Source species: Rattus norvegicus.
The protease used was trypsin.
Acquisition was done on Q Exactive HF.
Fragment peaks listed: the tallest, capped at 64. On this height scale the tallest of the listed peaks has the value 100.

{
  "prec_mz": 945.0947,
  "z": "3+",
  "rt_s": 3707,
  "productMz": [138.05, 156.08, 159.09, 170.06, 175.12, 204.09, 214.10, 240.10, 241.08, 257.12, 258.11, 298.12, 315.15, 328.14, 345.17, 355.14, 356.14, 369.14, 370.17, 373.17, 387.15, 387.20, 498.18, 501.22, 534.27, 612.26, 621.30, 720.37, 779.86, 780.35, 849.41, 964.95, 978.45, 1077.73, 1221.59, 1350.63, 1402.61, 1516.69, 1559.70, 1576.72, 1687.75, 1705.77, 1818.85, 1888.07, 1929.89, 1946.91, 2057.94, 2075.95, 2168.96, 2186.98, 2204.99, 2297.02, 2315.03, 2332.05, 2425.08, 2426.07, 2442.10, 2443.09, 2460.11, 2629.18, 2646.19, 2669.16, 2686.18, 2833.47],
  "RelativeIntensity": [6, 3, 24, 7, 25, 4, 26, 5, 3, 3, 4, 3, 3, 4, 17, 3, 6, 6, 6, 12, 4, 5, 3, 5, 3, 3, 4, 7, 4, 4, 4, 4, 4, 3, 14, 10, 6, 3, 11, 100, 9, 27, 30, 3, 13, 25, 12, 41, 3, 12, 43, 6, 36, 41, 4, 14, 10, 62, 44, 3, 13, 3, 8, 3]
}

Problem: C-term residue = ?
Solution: The residue is arginine (R).

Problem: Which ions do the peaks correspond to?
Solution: 175.12: y1, 387.20: y3, 534.27: y4, 621.30: y5, 720.37: y6, 849.41: y7, 978.45: y8, 1221.59: y10, 1350.63: y11, 1576.72: y13, 1705.77: y14, 1818.85: y15, 1946.91: y16, 2075.95: y17, 2204.99: y18, 373.17: b2, 501.22: b3, 370.17: y3-NH3, 1559.70: y13-NH3, 779.86: y13-H2O++, 780.35: y13-NH3++, 1687.75: y14-H2O, 1929.89: y16-NH3, 964.95: y16-H2O++, 2057.94: y17-H2O, 2186.98: y18-H2O, 2315.03: y19-H2O, 2443.09: y20-H2O, 2629.18: y21-H2O, 612.26: b4-NH3, 345.17: a2, 240.10: internal QE-H2O, 257.12: internal QQ, 258.11: internal QE, 315.15: internal WQ, 369.14: internal QEE-H2O, 387.15: internal QEE, 159.09: immonium W

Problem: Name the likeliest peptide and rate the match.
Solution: WWQQEEQLEPEESREEVSFPDR
Match confidence: 99%

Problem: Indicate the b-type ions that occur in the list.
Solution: b2 and b3.